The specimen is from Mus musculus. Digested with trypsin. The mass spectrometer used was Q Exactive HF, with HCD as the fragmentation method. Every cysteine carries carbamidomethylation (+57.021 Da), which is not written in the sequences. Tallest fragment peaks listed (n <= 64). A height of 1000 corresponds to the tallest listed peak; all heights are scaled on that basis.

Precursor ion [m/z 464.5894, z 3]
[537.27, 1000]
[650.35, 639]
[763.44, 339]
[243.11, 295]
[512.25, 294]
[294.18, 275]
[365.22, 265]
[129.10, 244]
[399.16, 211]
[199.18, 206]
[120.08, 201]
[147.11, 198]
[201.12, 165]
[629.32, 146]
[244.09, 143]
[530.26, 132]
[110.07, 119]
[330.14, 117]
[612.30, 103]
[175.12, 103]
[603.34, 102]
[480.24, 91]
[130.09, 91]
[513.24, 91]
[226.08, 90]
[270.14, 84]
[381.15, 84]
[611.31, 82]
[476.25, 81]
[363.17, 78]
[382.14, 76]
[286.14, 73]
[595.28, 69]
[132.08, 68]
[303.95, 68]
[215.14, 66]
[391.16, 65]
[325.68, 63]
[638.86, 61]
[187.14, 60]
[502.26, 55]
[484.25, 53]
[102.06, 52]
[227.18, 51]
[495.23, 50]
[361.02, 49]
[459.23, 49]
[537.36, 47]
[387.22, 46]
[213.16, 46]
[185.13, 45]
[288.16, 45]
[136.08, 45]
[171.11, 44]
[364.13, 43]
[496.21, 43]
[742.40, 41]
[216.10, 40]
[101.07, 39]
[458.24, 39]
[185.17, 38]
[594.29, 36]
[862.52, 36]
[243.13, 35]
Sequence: NQSSLVLIGDAFK, 0.99
Modified residues: none; Formula: C62H102N16O20; Share of listed intensity explained: 77%; Backbone bonds with an ion: 10 of 12; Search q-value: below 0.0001; Taxon: Mus musculus; Observed mass: 1390.746 Da; Order not shown by the fragments: N1-Q2, S4-L5
Peak labels: immonium Q 101.07, immonium F 120.08, y1-H2O 129.10, y1-NH3 130.09, y1 147.11, internal IG 171.11, internal LV-CO 185.17, internal LI-CO 199.18, internal SL 201.12, internal LV 213.16, internal QS 216.10, b2-NH3 226.08, internal LI 227.18, b2 243.11, internal GDA 244.09, internal SSL-H2O 270.14, internal IGD 286.14, internal SSL 288.16, y2 294.18, y6^2 325.68, b3 330.14, y3 365.22, internal SSLV 387.22, internal GDAF 391.16, b4-H2O 399.16, y4 480.24, a5 502.26, b5-H2O 512.25, b5 530.26, y5 537.27, b6-H2O 611.31, b6-NH3 612.30, b6 629.32, y6 650.35, y7 763.44